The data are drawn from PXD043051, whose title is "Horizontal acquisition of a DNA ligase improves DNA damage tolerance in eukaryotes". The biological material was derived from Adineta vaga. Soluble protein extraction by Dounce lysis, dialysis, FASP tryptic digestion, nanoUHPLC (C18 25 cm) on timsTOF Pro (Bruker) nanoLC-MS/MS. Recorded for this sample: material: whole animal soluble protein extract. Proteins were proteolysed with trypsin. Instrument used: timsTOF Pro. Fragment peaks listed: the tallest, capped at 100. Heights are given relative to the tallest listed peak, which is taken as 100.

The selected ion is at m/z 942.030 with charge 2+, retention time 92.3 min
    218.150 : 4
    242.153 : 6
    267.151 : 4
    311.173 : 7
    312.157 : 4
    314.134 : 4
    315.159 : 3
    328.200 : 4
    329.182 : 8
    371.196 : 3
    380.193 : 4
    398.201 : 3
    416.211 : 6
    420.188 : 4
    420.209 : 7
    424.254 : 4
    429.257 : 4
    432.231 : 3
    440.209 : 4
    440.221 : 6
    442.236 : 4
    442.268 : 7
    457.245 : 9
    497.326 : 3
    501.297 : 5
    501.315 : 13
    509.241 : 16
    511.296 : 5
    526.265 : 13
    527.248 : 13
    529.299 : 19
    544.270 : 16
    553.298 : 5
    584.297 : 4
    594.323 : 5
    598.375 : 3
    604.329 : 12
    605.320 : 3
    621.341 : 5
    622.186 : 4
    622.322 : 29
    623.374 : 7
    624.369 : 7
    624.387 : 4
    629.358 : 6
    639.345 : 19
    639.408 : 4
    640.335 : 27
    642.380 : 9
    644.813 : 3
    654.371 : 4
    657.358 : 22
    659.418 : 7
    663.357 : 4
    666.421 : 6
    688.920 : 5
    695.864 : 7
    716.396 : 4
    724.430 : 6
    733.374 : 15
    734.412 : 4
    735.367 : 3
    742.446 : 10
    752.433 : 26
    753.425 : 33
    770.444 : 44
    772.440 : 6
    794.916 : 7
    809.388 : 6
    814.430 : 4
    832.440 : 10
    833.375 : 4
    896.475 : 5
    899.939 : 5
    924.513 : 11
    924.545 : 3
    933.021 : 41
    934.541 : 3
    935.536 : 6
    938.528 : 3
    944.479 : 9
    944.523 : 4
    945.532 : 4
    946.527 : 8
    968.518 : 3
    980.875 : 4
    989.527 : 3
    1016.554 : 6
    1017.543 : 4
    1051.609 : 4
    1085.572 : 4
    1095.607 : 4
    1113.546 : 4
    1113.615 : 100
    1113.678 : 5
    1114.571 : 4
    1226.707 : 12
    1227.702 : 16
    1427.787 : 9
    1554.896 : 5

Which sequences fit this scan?
1. QLSQSLLPAIVELASDAK (near certain)

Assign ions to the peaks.
* 218.150 = y2
* 420.209 = y4
* 604.329 = y6
* 733.374 = y7
* 832.440 = y8
* 945.532 = y9
* 1016.554 = y10
* 1113.615 = y11
* 1226.707 = y12
* 1554.896 = y15
* 242.153 = b2
* 329.182 = b3
* 457.245 = b4
* 544.270 = b5
* 657.358 = b6
* 770.444 = b7
* 938.528 = b9
* 1051.609 = b10
* 814.430 = y8-H2O
* 1095.607 = y11-H2O
* 311.173 = b3-H2O
* 312.157 = b3-NH3
* 440.209 = b4-NH3
* 526.265 = b5-H2O
* 527.248 = b5-NH3
* 639.345 = b6-H2O
* 640.335 = b6-NH3
* 752.433 = b7-H2O
* 753.425 = b7-NH3
* 629.358 = a6
* 742.446 = a7
* 933.021 = parent-H2O^2
* 442.268 = internal QSLL
* 623.374 = internal PAIVEL
* 1227.702 = y12 13C